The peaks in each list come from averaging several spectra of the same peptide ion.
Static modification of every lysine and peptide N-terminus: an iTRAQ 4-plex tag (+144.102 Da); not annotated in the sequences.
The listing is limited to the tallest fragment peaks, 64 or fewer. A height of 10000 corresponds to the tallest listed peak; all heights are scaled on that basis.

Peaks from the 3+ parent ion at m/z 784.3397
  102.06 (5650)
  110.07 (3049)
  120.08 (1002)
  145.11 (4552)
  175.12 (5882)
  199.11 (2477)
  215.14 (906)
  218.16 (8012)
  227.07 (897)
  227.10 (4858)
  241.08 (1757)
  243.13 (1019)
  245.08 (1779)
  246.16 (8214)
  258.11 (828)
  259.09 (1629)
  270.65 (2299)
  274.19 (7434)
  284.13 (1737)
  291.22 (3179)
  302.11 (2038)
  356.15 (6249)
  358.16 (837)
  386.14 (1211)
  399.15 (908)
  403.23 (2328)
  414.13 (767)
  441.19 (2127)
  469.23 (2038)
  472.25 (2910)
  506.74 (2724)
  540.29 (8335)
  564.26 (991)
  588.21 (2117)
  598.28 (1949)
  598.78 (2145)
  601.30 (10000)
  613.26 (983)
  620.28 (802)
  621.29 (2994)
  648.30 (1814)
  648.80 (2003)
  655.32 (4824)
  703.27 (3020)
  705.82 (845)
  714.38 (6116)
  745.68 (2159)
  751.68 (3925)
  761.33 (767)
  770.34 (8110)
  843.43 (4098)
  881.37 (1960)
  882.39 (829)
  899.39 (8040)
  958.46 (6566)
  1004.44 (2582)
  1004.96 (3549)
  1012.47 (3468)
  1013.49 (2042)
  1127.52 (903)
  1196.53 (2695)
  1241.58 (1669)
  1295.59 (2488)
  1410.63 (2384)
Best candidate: TPEELEDVS(+79.97)DLEDDHEVR - firm
Modified residues: phosphorylation on S9
Chemical formula: C91[13C]3H148N24[15N]O43P
Calculated monoisotopic mass: 2349.9971 Da
Protein match: Catenin alpha-3 (Ctnna3, Q65CL1)
Protein's organism: Mus musculus
Assigned peaks: 102.06 is imm(E); 110.07 is imm(H); 145.11 is intact tag; 175.12 is y1; 199.11 is PE-CO internal; 215.14 is EL-CO internal; 218.16 is a1; 227.07 is ED-H2O internal; 227.10 is PE internal; 241.08 is EE-H2O internal; 243.13 is EL internal; 245.08 is ED internal; 246.16 is b1; 259.09 is EE internal; 270.65 is y4^2; 274.19 is y2; 356.15 is PEE internal; 358.16 is LED internal; 403.23 is y3; 441.19 is y7-H2O^2; 469.23 is PEEL internal; 472.25 is b3; 506.74 is y8^2; 540.29 is y4; 564.26 is y9^2; 598.28 is PEELE internal; 601.30 is b4; 648.30 is y11-H3PO4^2; 648.80 is y11-H3PO4^2 13C; 655.32 is y5; 705.82 is y12-H3PO4^2; 714.38 is b5; 751.68 is prec-H3PO4^3; 770.34 is y6; 843.43 is b6; 881.37 is y7-H2O; 882.39 is y7-H2O 13C; 899.39 is y7; 958.46 is b7; 1004.44 is y17-H3PO4^2; 1004.96 is y17-H3PO4^2 13C; 1012.47 is y8; 1013.49 is y8 13C; 1196.53 is y10-H3PO4; 1241.58 is b10-H3PO4; 1295.59 is y11-H3PO4; 1410.63 is y12-H3PO4

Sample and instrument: The sample originates from Mus musculus. Fragmentation method: HCD.